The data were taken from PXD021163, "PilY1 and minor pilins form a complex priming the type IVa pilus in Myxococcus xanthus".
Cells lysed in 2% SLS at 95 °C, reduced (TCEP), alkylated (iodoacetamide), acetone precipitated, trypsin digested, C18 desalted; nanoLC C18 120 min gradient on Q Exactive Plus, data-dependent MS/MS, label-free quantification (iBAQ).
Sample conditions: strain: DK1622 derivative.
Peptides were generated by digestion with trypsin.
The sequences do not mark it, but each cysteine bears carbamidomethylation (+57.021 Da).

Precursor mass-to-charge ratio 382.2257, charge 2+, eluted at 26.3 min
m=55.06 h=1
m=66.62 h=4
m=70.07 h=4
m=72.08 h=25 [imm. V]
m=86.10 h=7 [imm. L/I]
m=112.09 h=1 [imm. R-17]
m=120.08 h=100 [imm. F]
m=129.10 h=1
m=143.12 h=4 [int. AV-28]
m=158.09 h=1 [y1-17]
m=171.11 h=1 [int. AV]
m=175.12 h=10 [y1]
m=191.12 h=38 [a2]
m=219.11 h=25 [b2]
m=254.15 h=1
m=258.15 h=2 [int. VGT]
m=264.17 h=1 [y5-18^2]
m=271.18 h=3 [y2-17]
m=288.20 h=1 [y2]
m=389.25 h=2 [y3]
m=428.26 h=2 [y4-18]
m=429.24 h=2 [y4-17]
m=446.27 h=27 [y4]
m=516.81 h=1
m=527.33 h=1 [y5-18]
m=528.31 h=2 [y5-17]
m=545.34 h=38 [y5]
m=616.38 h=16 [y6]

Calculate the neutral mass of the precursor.
In daltons, 762.437, from (m/z − 1.00728) × 2.

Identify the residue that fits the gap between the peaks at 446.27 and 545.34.
Spacing 99.07 -> valine (V), residue mass 99.07.

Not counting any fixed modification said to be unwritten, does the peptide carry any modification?
Negative.

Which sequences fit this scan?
{"FAVGTLR": 0.99}

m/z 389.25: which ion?
The ion y3 accounts for m/z 389.25: the last 3 residues (TLR), charge 1+.